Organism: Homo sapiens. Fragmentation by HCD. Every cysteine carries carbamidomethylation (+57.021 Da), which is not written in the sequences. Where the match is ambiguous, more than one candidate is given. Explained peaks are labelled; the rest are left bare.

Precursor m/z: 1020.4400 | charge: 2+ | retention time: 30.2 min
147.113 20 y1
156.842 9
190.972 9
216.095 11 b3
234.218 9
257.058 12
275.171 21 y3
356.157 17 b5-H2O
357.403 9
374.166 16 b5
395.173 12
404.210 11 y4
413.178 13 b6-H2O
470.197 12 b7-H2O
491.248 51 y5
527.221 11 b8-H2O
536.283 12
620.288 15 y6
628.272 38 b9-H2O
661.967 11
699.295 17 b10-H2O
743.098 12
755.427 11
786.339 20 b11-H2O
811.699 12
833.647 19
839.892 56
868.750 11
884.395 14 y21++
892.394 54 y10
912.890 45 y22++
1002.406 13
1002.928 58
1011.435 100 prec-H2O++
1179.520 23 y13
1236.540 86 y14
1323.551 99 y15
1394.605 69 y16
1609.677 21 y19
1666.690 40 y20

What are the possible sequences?
SGAGTGGGTASGGTEGGSAESEGAK
How sure: 99%
Other possibilities: none in contention

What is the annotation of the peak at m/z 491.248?
The peak at m/z 491.248 is y5: the last 5 residues (SEGAK), charge 1+.